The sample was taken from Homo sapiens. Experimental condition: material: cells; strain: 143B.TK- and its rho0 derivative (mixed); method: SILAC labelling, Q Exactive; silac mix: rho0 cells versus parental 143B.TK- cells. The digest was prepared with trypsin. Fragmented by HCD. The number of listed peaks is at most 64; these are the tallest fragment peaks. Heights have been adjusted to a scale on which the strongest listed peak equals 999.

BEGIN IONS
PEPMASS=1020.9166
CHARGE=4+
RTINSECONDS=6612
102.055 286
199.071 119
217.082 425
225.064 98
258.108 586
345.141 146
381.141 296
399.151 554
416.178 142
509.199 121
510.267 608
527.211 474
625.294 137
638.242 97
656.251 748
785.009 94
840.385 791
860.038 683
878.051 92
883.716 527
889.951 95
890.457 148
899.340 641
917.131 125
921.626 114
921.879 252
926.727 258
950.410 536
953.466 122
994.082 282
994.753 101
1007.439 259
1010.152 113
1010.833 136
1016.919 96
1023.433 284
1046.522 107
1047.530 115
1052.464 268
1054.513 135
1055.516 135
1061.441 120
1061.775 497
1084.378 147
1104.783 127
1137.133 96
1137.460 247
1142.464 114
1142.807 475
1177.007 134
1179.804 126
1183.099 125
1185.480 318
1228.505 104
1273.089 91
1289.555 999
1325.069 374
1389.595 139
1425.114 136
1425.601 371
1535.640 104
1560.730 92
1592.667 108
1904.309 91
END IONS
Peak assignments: y4+ 510.267 | y5+ 625.294 | y7+ 840.385 | y8+ 953.466 | y9+ 1054.513 | y17++ 1007.439 | y22++ 1289.555 | y22+++ 860.038 | y23++ 1325.069 | y23+++ 883.716 | y24++ 1389.595 | y24+++ 926.727 | y25++ 1425.114 | y25+++ 950.410 | y26+++ 994.082 | y28+++ 1061.441 | y30+++ 1142.464 | y31+++ 1185.480 | b4+ 399.151 | b5+ 527.211 | b6+ 656.251 | b8+ 899.340 | b4-H2O+ 381.141 | b5-H2O+ 509.199 | b6-H2O+ 638.242 | b10-NH3+ 1084.378 | int SE-H2O 199.071 | int SE 217.082 | int EQ 258.108 | int SEQ 345.141 | int ASEQ 416.178 | imm E 102.055 | y9+ M+1 1055.516
Proposed sequence: [Gln->pyro-Glu]-QASEQENEDSMAEAPESNHPEDQETMETISQDPEHK (fairly confident)
Share of listed intensity explained: 70%
Bond coverage: 15 of 35
Protein: tRNA (adenine(58)-N(1))-methyltransferase non-catalytic subunit TRM6 (TRMT6, Q9UJA5)
Location: 296-331
Taxon: Homo sapiens
Precursor neutral mass: 4079.637 Da
Residues whose order the peaks leave open: Q1-E4, N7-E8, D9-S10, P15-H19, P20-E27, S30-Q31, P33-K36